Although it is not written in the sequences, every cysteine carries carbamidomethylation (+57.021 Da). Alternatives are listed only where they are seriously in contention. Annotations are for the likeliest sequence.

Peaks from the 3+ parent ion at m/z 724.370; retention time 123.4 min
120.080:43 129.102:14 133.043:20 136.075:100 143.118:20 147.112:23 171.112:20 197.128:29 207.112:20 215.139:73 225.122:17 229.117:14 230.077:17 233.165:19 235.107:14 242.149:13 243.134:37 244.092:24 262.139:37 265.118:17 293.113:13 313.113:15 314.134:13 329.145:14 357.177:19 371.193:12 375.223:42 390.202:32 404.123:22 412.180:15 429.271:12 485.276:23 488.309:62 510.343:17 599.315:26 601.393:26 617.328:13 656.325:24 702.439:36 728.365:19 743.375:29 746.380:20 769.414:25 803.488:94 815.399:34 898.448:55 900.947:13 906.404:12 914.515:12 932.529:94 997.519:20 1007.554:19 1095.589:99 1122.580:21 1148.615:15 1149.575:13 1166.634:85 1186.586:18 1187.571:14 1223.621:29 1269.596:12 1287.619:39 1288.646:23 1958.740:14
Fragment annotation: Imm-Y = 136.075 | y9 = 1095.589 | y8 = 932.529 | y7 = 803.488 | y10 = 1166.634 | a2 = 215.139 | y4 = 488.309 | Imm-F = 120.080 | y3 = 375.223 | b2 = 243.134 | y2 = 262.139 | y6 = 702.439 | b3 = 390.202 | y5 = 601.393 | b5-H2O = 599.315 | internal-NE = 244.092 | b4-H2O = 485.276 | y1 = 147.112 | internal-NEC = 404.123 | internal-VA = 171.112 | internal-AY-CO = 207.112 | internal-VA-CO = 143.118 | Imm-C(cam) = 133.043 | internal-INE = 357.177 | b6-H2O = 728.365 | b2-H2O = 225.122 | internal-YE-CO = 265.118 | y10-H2O = 1148.615 | internal-AY = 235.107 | internal-LD = 229.117 | y1-H2O = 129.102 | b5 = 617.328 | internal-YE = 293.113 | y8-H2O = 914.515 | internal-TTLL = 429.271 | b7 = 906.404
Best candidate: EIFINECVAYETTLLLDK (near certain, 99%)
Modified residues: only the fixed ones
Elemental formula: C98H155N21O32S
Explained intensity: 68%
Neutral mass: 2170.088 Da
Stretches of unproven order: E1-I2, I4-N5, E6-C7
Apparently also in the isolation window: IQEVEGLEVVAVNDLTDDDM[Oxidation]LAHLLK/4 at m/z 724.62, with b2 = 242.149 | b3 = 371.193 | y4 = 510.343 | b6 = 656.325 | b7 = 769.414 | b8 = 898.448 | b9 = 997.519 | y11 = 1287.619

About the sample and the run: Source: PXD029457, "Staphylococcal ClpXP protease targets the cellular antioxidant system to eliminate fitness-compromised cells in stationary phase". This one is from Staphylococcus aureus. Protease: trypsin. These spectra were measured on Orbitrap Fusion Lumos.